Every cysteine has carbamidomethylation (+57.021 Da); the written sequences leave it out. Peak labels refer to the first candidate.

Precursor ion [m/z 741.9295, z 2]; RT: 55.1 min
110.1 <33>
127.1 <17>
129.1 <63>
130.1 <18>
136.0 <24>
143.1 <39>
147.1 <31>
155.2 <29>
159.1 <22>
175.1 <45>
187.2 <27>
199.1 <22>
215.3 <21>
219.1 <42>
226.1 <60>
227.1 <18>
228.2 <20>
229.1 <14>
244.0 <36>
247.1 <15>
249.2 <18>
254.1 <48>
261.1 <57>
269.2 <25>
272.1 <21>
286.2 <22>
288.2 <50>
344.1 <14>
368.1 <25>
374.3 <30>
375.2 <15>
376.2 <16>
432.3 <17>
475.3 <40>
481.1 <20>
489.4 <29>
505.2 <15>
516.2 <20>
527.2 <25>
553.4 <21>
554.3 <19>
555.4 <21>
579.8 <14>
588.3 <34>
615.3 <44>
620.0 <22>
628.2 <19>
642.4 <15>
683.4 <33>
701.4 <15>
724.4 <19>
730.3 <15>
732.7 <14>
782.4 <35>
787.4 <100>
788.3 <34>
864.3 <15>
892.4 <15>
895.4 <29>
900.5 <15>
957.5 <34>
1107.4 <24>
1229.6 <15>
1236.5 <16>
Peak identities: 129.1: y1-H2O+, 147.1: y1+, 226.1: a2+, 254.1: b2+, 261.1: y2+, 374.3: y3+, 475.3: y4+, 554.3: b5+, 555.4: b10++, 588.3: y5+, 615.3: y11++, 683.4: b6+, 701.4: y6+, 782.4: b7+, 895.4: b8+, 1229.6: y11+
Proposed peptide: [+26.0157]-VQGKDEVILTLNK (0.75) / something else (0.25)

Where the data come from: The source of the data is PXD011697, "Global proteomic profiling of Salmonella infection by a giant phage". Organism(s): Salmonella phage SPN3US. Experimental condition: material: cells; medium: M9CA medium with glucose. Digestion enzyme: trypsin. Run on Orbitrap Fusion Lumos. Fragment tolerance: 0.5 m/z.